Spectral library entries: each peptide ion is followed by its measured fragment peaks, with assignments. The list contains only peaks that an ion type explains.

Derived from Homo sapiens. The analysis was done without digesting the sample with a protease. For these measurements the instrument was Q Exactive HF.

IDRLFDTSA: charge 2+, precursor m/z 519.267
74.0610 ... 110 immonium T | 86.0972 ... 533 immonium L/I |
90.0557 ... 224 y1 | 120.0813 ... 222 immonium F |
159.0768 ... 93 y2-H2O | 161.0922 ... 43 int. TS-CO |
171.0767 ... 92 int. TS-H2O | 177.0874 ... 640 y2 |
189.0875 ... 114 int. TS | 199.0715 ... 47 int. DT-H2O |
201.1237 ... 85 a2 | 217.0823 ... 50 int. DT |
229.1190 ... 58 b2 | 263.1027 ... 50 int. FD |
278.1347 ... 34 y3 | 385.2195 ... 124 b3 |
470.3095 ... 31 a4 | 498.3048 ... 73 b4 |
532.2875 ... 62 int. DRLF | 617.3768 ... 133 a5 |
645.3727 ... 198 b5 | 760.3998 ... 999 b6 |
833.4514 ... 78 a7 | 843.4379 ... 475 b7-H2O |
861.4476 ... 501 b7 | 920.4787 ... 51 a8 |
924.4448 ... 81 y8 | 930.4637 ... 186 b8-H2O |
948.4767 ... 92 b8
Estimated probability: 99%

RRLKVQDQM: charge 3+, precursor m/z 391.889
84.0451 ... 164 immonium Q-NH3 | 86.0970 ... 48 immonium L/I |
101.0713 ... 54 immonium Q | 104.0534 ... 118 immonium M |
150.0588 ... 192 y1 | 261.0899 ... 64 y2-NH3 |
327.2327 ... 17 b5++ | 382.7481 ... 58 b6-NH3++ |
439.7690 ... 49 b7-H2O++ | 440.2633 ... 96 b7-NH3++ |
504.2903 ... 62 b8-NH3++ | 781.5165 ... 245 b6 |
896.5424 ... 999 b7 | 1024.5994 ... 358 b8
Estimated probability: 98%